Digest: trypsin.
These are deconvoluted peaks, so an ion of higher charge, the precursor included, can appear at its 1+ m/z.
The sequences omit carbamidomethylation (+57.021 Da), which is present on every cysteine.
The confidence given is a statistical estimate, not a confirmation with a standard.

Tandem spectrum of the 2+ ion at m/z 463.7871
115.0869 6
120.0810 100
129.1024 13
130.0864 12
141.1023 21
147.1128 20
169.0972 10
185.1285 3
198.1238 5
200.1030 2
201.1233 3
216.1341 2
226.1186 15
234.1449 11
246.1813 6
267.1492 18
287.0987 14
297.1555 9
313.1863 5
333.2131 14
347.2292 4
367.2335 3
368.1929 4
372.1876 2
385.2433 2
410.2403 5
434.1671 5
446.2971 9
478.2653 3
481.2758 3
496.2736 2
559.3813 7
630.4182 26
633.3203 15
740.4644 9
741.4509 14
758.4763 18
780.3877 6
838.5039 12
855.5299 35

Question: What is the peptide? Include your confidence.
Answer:
  APQALLSVK - 99%

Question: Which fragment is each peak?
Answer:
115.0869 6 ?
120.0810 100 ?
129.1024 13 y1-H2O
130.0864 12 y1-NH3
141.1023 21 a2
147.1128 20 y1
169.0972 10 b2
185.1285 3 internal AL
198.1238 5 internal PQ-CO
200.1030 2 internal QA
201.1233 3 internal LS
216.1341 2 ?
226.1186 15 internal PQ
234.1449 11 ?
246.1813 6 y2
267.1492 18 ?
287.0987 14 ?
297.1555 9 b3
313.1863 5 internal QAL
333.2131 14 y3
347.2292 4 ?
367.2335 3 ?
368.1929 4 b4
372.1876 2 ?
385.2433 2 internal ALLS
410.2403 5 internal PQAL
434.1671 5 ?
446.2971 9 y4
478.2653 3 ?
481.2758 3 b5
496.2736 2 ?
559.3813 7 y5
630.4182 26 y6
633.3203 15 ?
740.4644 9 y7-H2O
741.4509 14 y7-NH3
758.4763 18 y7
780.3877 6 ?
838.5039 12 y8-NH3
855.5299 35 y8

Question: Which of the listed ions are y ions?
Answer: y1, y2, y3, y4, y5, y6, y7 and y8.